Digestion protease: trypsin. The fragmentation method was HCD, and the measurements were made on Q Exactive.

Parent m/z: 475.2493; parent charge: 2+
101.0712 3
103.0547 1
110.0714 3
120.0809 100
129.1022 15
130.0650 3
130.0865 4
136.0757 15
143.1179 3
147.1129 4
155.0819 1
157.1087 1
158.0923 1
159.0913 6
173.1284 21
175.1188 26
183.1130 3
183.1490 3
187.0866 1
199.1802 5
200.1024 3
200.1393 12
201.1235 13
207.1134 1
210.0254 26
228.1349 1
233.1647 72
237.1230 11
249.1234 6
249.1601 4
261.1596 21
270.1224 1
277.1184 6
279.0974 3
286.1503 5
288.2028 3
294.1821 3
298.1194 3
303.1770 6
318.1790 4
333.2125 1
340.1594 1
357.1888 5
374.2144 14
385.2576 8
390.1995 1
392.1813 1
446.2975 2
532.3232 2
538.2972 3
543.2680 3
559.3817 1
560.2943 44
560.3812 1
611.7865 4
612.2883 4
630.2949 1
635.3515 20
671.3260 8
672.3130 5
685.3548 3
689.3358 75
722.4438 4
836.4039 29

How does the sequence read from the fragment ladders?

The precursor has m/z 475.2493 and charge 2+, which gives a neutral mass of 948.484 Da.

y-ion ladder, read starting at the C-terminus, from H2O plus a proton (19.018):
y1 175.1188: +156.1010 = R
y2 303.1770: +128.0582 = Q
y3 374.2144: +71.0374 = A
y4 560.2943: +186.0799 = W
y5 689.3358: +129.0415 = E
y6 836.4039: +147.0681 = F
Difference between MH+ and the last y ion: 113.09 = L/I

Take a proton (1.007) as the start and read the b series from the N-terminus:
b2 261.1596: +260.1523 = a gap consistent with F + L/I
b3 390.1995: +129.0399 = E

Match: LFEWAQR, calculated mass 948.482 Da. Caveat: nothing in these steps tells L from I.

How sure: 0.99
Interpreted peaks:
* 175.1188 = y1
* 303.1770 = y2
* 374.2144 = y3
* 560.2943 = y4
* 689.3358 = y5
* 836.4039 = y6
* 261.1596 = b2
* 390.1995 = b3
* 157.1087 = y1-H2O
* 158.0923 = y1-NH3
* 286.1503 = y2-NH3
* 357.1888 = y3-NH3
* 543.2680 = y4-NH3
* 671.3260 = y5-H2O
* 672.3130 = y5-NH3
* 233.1647 = a2
* 200.1024 = int(AQ)
* 249.1234 = int(FE-CO)
* 277.1184 = int(FE)
* 101.0712 = Q immonium
* 120.0809 = F immonium
* 159.0913 = W immonium